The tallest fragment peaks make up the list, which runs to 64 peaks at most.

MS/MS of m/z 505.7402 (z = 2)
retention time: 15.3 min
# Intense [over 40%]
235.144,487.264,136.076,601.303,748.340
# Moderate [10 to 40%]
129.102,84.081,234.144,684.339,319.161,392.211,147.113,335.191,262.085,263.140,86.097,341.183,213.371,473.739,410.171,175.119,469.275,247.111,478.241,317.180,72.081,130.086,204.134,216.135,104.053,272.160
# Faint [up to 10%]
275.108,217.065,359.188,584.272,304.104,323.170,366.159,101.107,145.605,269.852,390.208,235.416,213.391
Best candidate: YVM[Oxidation]NPGTGR
Confidence: 99%
Mods: oxidation on M3
Molecular formula: C42H67N13O14S
Monoisotopic mass: 1009.4651 Da
Precursor mass error: +0.7 ppm
Bond coverage: 5 of 8
Neutral mass: 1009.466 Da
Peak assignments: 235.14 is a2 | 487.26 is y5 | 136.08 is imm(Y) | 601.30 is y6 | 748.34 is y7 | 684.34 is y7-CH4SO | 262.09 is internal M[Oxidation]N | 263.14 is b2 | 473.74 is p-CH4SO^2 | 410.17 is b3 | 175.12 is y1 | 247.11 is internal VM[Oxidation] | 72.08 is imm(V) | 104.05 is imm(M) | 584.27 is y6-NH3 | 366.16 is y7-NH3^2 | 390.21 is y4

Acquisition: Organism(s): Maribacter sp. MAR_2009_72. Experimental condition: strain: MAR_2009_72 (DSM 29384); material: cells; medium: HaHa_100V with 0.3 g/L casamino acids; treatment: galactose; dose: 2 g/L; time: harvest at OD600 0.25. The protein sample was treated with trypsin for digestion. Acquisition: HCD on Q Exactive HF.